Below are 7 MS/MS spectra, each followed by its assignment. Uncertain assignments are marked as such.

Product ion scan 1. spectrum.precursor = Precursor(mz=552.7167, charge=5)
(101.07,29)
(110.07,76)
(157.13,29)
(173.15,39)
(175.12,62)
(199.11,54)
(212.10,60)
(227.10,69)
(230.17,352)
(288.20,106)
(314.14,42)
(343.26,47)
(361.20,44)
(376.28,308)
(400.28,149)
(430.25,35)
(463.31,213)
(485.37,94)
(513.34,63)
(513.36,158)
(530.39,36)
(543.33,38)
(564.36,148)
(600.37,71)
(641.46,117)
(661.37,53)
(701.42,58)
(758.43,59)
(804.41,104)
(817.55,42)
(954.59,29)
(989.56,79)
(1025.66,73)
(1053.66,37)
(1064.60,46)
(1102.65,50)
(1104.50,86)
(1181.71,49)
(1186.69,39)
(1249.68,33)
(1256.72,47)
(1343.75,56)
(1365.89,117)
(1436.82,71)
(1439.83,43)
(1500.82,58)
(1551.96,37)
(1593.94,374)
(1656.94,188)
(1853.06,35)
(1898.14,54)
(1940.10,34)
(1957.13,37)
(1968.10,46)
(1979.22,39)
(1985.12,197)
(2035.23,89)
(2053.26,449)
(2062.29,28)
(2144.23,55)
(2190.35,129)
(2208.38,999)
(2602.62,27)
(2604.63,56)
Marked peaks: imm Q = 101.07 | imm H = 110.07 | intact tag = 230.17 | int. PES = 314.14 | y_1 = 376.28 | y_2 = 463.31 | y_3 = 564.36 | b_4 = 641.46 | y_4-NH3 = 661.37 | y_5-NH3 = 758.43 | b_7 = 954.59 | a_8 = 1025.66 | b_8 = 1053.66 | b_9 = 1181.71 | b_15-H2O = 1853.06 | a_16 = 1957.13 | b_16-NH3 = 1968.10 | b_16 = 1985.12
Call: LGIK[+229.1629]PESVQPHRPTTNPNTSK[+229.1629]
Confidence: 0.90

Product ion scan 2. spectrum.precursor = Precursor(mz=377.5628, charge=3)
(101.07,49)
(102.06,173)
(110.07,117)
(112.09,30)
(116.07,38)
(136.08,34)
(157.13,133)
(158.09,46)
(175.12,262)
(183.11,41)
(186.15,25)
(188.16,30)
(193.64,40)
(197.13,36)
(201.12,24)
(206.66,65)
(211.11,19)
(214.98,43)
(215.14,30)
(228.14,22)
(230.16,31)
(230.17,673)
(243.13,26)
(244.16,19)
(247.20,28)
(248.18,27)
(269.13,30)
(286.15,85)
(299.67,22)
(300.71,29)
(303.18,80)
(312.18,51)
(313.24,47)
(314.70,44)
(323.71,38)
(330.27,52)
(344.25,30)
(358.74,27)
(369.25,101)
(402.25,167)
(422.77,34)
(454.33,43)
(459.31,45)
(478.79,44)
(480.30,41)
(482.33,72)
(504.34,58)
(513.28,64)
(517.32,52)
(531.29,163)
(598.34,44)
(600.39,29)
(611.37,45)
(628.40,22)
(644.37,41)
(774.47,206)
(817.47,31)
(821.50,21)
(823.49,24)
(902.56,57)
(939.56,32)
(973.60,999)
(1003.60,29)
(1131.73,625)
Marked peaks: imm Q = 101.07 | imm E = 102.06 | imm R-NH3 = 112.09 | y_1-NH3 = 158.09 | y_1 = 175.12 | intact tag = 230.17 | b_2^2+ = 244.16 | y_2-NH3 = 286.15 | y_2 = 303.18 | a_1 = 330.27 | y_3 = 402.25 | a_2 = 459.31 | y_4-H2O = 513.28 | y_4 = 531.29 | b_3 = 600.39 | y_5 = 644.37
Call: K[+229.1629]ELEVQR
Confidence: 0.40
Other possibilities: K[+229.1629]EIEVQR [0.40]; [+229.1629]-KELEVQR [0.05]

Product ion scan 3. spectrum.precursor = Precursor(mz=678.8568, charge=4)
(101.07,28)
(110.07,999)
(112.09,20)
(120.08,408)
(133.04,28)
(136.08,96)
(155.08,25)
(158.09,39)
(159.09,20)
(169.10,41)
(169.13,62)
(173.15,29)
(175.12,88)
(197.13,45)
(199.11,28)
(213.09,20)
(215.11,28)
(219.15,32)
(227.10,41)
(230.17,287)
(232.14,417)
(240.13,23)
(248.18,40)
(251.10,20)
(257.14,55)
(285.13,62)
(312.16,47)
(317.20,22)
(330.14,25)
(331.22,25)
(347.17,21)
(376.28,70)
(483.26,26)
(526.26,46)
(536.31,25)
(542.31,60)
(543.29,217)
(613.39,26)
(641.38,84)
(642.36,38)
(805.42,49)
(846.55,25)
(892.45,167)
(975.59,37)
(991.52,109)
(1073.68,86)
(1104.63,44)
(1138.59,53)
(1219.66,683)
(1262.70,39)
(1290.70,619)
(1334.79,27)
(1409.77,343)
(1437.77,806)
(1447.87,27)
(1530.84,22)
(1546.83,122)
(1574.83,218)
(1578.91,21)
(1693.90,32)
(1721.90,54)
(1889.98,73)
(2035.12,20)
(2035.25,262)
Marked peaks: imm H = 110.07 | imm R-NH3 = 112.09 | imm F = 120.08 | imm Y = 136.08 | y_1-NH3 = 158.09 | int. VP-CO = 169.13 | y_1 = 175.12 | int. VP = 197.13 | y_2-NH3 = 215.11 | intact tag = 230.17 | y_2 = 232.14 | int. SY = 251.10 | int. FH-CO = 257.14 | int. FH = 285.13 | int. PVN[+0.9840] = 312.16 | y_3-NH3 = 330.14 | b_1 = 331.22 | y_3 = 347.17 | y_5-NH3 = 526.26 | y_5 = 543.29 | y_6 = 642.36 | y_7 = 805.42 | b_4 = 846.55 | y_8 = 892.45 | b_5 = 975.59 | y_9 = 991.52 | b_6 = 1104.63 | y_10 = 1138.59 | b_7 = 1219.66 | a_8 = 1262.70 | b_8 = 1290.70 | a_9 = 1409.77 | b_9 = 1437.77 | a_10 = 1546.83 | b_10 = 1574.83 | a_11 = 1693.90 | b_11 = 1721.90 | b_13-H2O = 1889.98
Call: [+229.1629]-TSAK[+229.1629]EEDAFHFVSYVPVN[+0.9840]GR
Confidence: 0.99

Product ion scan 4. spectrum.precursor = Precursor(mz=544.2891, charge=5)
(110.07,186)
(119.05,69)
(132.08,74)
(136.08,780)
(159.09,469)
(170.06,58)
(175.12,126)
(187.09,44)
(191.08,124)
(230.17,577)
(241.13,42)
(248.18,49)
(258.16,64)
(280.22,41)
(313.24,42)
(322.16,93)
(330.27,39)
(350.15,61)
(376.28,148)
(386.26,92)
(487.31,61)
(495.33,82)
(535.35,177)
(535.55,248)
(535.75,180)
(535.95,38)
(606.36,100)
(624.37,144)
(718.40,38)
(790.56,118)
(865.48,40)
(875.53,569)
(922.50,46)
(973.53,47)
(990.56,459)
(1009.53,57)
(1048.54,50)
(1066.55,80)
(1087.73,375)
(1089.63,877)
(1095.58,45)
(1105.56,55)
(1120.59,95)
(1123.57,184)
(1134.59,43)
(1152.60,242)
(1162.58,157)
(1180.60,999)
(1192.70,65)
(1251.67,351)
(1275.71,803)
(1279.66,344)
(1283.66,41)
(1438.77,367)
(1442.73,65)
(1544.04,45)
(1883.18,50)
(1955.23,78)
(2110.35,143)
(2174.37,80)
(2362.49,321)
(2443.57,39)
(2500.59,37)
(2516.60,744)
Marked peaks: imm H = 110.07 | imm Y = 136.08 | imm W = 159.09 | y_1 = 175.12 | intact tag = 230.17 | int. YW-CO = 322.16 | int. YW = 350.15 | int. K[+229.1629]E = 487.31 | b_2 = 495.33 | b_3-H2O = 606.36 | b_3 = 624.37 | b_6 = 865.48 | y_5 = 875.53 | b_7 = 922.50 | y_6-NH3 = 973.53 | y_6 = 990.56 | b_8 = 1009.53 | b_9-H2O = 1048.54 | b_9 = 1066.55 | y_7 = 1089.63 | a_10 = 1095.58 | b_10-H2O = 1105.56 | b_10 = 1123.57 | a_11 = 1152.60 | b_11-H2O = 1162.58 | b_11 = 1180.60 | a_12 = 1251.67 | y_8 = 1275.71 | b_12 = 1279.66 | y_9 = 1438.77 | b_13 = 1442.73
Call: HK[+229.1629]EPGSGSGGGVYWVDSQQK[+229.1629]R
Confidence: 0.99

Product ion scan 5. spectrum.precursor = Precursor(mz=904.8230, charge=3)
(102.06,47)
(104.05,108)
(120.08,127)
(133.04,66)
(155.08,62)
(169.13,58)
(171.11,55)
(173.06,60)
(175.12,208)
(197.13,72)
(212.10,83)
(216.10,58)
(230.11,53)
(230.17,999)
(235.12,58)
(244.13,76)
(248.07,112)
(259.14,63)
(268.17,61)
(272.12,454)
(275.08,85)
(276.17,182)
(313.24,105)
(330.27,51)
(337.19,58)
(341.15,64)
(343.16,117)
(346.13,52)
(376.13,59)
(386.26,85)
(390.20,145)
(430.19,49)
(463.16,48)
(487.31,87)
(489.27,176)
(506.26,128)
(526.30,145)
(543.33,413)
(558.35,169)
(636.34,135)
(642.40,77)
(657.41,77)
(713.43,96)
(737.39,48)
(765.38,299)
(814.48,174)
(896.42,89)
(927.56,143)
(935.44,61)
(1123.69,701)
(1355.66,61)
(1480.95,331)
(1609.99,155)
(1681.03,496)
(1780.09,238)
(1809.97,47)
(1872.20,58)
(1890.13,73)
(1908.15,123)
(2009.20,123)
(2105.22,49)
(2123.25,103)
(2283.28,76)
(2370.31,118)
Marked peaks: imm E = 102.06 | imm C(cam) = 133.04 | int. PG = 155.08 | int. PV-CO = 169.13 | int. VA = 171.11 | b_2 = 173.06 | y_1 = 175.12 | int. PV = 197.13 | int. TQ-H2O = 212.10 | int. NT = 216.10 | int. TQ = 230.11 | intact tag = 230.17 | a_3 = 244.13 | int. SC[+57.0215] = 248.07 | y_2-NH3 = 259.14 | int. AVP = 268.17 | b_3 = 272.12 | int. C[+57.0215]N = 275.08 | y_2 = 276.17 | b_4 = 343.16 | int. C[+57.0215]NT = 376.13 | b_5 = 430.19 | int. SC[+57.0215]NT = 463.16 | int. EK[+229.1629] = 487.31 | y_5-NH3 = 526.30 | y_5 = 543.33 | int. AEK[+229.1629] = 558.35 | y_6 = 642.40 | int. VAEK[+229.1629] = 657.41 | y_7 = 713.43 | y_8 = 814.48 | y_9 = 927.56 | y_11 = 1123.69 | y_12 = 1480.95 | y_13 = 1609.99 | y_14 = 1681.03 | y_15 = 1780.09 | y_16-H2O = 1890.13 | y_16 = 1908.15 | y_17 = 2009.20 | y_18-H2O = 2105.22 | y_18 = 2123.25 | y_19 = 2283.28 | y_20 = 2370.31
Call: GDVASC[+57.0215]NTQVAEK[+229.1629]PVLTAVPGITR
Confidence: 0.99

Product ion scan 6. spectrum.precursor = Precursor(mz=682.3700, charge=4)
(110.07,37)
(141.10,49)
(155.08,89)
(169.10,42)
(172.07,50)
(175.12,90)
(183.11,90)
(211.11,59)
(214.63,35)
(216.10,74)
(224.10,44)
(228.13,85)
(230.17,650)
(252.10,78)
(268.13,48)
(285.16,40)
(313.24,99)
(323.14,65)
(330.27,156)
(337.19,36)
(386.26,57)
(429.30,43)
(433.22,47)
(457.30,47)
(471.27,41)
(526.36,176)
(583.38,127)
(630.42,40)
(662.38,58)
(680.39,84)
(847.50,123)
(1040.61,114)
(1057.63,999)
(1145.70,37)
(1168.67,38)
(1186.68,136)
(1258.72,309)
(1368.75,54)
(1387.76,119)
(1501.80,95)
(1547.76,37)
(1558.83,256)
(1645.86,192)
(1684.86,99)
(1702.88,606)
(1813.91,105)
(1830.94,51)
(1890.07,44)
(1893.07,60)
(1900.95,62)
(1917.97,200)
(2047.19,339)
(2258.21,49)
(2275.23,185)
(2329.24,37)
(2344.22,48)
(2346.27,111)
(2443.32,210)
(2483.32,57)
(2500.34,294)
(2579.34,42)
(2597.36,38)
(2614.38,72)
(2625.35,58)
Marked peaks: y_1 = 175.12 | b_2-NH3 = 211.11 | b_2 = 228.13 | intact tag = 230.17 | b_3-NH3 = 268.13 | b_3 = 285.16 | y_4 = 433.22 | int. PAK[+229.1629] = 526.36 | int. GPAK[+229.1629] = 583.38 | y_6 = 847.50 | y_8-NH3 = 1040.61 | y_8 = 1057.63 | y_9-H2O = 1168.67 | y_9 = 1186.68 | y_11-H2O = 1368.75 | y_15-NH3 = 1684.86
Call: LNGPAK[+229.1629]SQGSGNEAEPLGK[+229.1629]GNSR
Confidence: 0.90

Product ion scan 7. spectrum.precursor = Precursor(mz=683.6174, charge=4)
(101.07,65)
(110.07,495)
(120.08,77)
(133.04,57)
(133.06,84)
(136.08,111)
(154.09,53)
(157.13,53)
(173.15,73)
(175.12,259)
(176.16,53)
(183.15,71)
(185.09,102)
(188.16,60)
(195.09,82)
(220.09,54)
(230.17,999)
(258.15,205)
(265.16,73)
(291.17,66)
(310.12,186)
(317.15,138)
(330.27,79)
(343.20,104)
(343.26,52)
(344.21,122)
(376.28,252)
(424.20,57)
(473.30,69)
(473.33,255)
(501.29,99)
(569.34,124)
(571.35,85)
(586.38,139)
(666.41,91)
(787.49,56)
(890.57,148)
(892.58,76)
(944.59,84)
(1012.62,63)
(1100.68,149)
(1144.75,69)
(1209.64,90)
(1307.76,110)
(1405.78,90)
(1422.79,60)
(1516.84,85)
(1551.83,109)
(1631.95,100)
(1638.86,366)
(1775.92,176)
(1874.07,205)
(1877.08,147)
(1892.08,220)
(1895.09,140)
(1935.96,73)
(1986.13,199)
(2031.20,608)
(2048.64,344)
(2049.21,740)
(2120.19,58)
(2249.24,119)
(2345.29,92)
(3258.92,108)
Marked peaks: imm H = 110.07 | imm F = 120.08 | imm C(cam) = 133.04 | y_1 = 175.12 | intact tag = 230.17 | b_3 = 586.38 | b_4-NH3 = 666.41 | y_9 = 1307.76 | y_10 = 1422.79 | y_11 = 1551.83 | y_12 = 1638.86 | y_13 = 1775.92 | y_14 = 1935.96
Call: IDK[+229.1629]PLC[+57.0215]HSEDEK[+229.1629]LSFEAVR
Confidence: 0.90

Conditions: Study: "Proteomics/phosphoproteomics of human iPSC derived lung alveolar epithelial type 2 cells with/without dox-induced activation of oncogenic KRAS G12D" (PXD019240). The origin of the sample is Homo sapiens. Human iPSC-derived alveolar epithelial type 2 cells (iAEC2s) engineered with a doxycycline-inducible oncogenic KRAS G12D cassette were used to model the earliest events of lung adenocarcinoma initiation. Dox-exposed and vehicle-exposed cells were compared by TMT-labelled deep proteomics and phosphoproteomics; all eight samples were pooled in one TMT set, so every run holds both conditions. Digestion was done with trypsin. The data come from Q Exactive HF-X. Where isotope peaks gave a fragment's charge, it was converted to its singly charged m/z.